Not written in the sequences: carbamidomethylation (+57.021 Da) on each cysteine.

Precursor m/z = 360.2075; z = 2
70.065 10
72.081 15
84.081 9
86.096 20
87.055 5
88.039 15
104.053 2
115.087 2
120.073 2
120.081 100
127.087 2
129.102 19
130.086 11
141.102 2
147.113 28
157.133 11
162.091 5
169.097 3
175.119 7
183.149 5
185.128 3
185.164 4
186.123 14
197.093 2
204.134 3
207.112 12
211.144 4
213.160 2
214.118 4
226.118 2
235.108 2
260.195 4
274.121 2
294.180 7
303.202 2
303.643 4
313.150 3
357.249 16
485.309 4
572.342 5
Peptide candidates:
- FSGAPLK (0.98)
Modifications: none | Theoretical neutral mass: 718.4014 Da | Error: -1.3 ppm | Intensity explained: 70% | Bond coverage: 5 of 6 | Source protein: Metaxin-3 (MTX3, Q5HYI7) | Protein positions: 32-38 | Observed mass: 718.400 Da | Residues whose order the peaks leave open: G3-A4
Peak labels:
* 70.065 = imm. P
* 84.081 = imm. K-NH3
* 86.096 = imm. L/I
* 120.081 = imm. F
* 129.102 = y1-H2O
* 130.086 = y1-NH3
* 141.102 = AP-CO internal
* 147.113 = y1
* 169.097 = AP internal
* 183.149 = PL-CO internal
* 207.112 = a2
* 211.144 = PL internal
* 226.118 = GAP internal
* 235.108 = b2
* 260.195 = y2
* 274.121 = b3-H2O
* 313.150 = SGAP internal
* 357.249 = y3
* 485.309 = y5
* 572.342 = y6

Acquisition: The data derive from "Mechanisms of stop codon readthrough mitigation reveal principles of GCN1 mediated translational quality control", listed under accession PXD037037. Organisms in this study: Caenorhabditis elegans and Homo sapiens. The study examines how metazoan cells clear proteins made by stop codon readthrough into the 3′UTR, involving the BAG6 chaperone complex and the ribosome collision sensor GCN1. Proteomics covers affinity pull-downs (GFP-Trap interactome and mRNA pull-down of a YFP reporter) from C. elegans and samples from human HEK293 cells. Digested with trypsin. The instrument was Q Exactive HF, and the fragmentation method was HCD.